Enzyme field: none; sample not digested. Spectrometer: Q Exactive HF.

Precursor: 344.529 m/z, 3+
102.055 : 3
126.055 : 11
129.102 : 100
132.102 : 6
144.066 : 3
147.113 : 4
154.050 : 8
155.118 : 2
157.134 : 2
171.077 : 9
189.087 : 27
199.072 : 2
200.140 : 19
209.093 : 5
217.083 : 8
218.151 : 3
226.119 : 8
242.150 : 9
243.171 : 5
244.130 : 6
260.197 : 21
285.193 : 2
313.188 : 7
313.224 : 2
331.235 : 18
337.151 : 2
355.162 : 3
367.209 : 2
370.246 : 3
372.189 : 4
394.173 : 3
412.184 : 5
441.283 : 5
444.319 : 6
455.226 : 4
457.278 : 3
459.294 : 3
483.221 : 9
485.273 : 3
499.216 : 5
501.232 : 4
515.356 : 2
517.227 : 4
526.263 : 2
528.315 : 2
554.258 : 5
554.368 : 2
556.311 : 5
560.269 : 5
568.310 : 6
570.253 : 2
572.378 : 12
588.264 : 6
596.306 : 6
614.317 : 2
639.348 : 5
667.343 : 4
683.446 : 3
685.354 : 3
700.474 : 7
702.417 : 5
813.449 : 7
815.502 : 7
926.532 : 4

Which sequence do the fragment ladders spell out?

The precursor appears at m/z 344.529 with charge 3+; its neutral mass is 1030.565 Da.

y ladder from the C-terminus, baseline water + proton = 19.018:
y1 132.102: +113.084 = L/I
y2 260.197: +128.095 = K
y3 331.235: +71.038 = A
y4 444.319: +113.084 = L/I
y5 515.356: +71.037 = A
y6 572.378: +57.022 = G
y7 700.474: +128.096 = K
y8 815.502: +115.028 = D
Last y -> MH+ (whole peptide): 216.07 = a gap (could be D + T, or E + S, in either order)

The b series is read from the N-terminus and starts from a proton (1.007):
b2 217.083: +216.076 = a gap (could be C + L/I, or D + T, or E + S, in either order)
b? 517.227: +300.144 = an unassigned stretch
b? 588.264: +71.037 = A

These singly charged ions give only part of the sequence: [216.076]DKGALAKL. L stands for leucine or isoleucine, which have the same mass.

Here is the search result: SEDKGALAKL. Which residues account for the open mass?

216.076 Da is SE, whose residues add up to 216.075.
Total: 1030.566 Da calculated, 1030.565 Da from the precursor.

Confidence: 0.99
What each peak is: 102.055 = Imm-E, 132.102 = y1, 189.087 = a2, 199.072 = b2-18, 217.083 = b2, 242.150 = int. GAL, 243.171 = y2-17, 260.197 = y2, 313.188 = int. GALA, 313.224 = y3-18, 331.235 = y3, 370.246 = int. KGAL, 372.189 = int. DKGA, 444.319 = y4, 499.216 = b5-18, 515.356 = y5, 517.227 = b5, 560.269 = a6, 570.253 = b6-18, 572.378 = y6, 588.264 = b6, 683.446 = y7-17, 700.474 = y7, 815.502 = y8, 926.532 = y9-18